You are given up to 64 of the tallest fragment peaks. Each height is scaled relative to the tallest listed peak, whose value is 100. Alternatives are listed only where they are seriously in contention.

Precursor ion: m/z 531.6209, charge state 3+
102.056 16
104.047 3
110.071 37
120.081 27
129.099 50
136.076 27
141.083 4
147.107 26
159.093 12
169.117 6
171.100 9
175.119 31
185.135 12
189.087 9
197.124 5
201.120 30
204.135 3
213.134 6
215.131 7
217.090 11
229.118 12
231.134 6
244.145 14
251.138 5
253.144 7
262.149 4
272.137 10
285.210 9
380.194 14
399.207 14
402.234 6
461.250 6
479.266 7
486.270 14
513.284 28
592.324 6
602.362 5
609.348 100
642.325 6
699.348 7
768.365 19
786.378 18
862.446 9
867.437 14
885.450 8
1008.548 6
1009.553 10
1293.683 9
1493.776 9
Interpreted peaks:
175.119: y1
262.149: y2
399.207: y3
609.348: y5
380.194: b3
479.266: b4
642.325: b5
699.348: b6
786.378: b7
885.450: b8
244.145: y2-H2O
592.324: y5-NH3
461.250: b4-H2O
768.365: b7-H2O
867.437: b8-H2O
102.056: a1
513.284: internal LHVY
110.071: imm. H
136.076: imm. Y
Peptide call: ELHVYGSVVPLHSR (99%)
Modified residues: none
Molecular formula: C72H113N21O20
Calculated mass: 1591.8471 Da
Explained intensity: 53%
Observed mass: 1591.841 Da

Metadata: The proteins underwent trypsin digestion.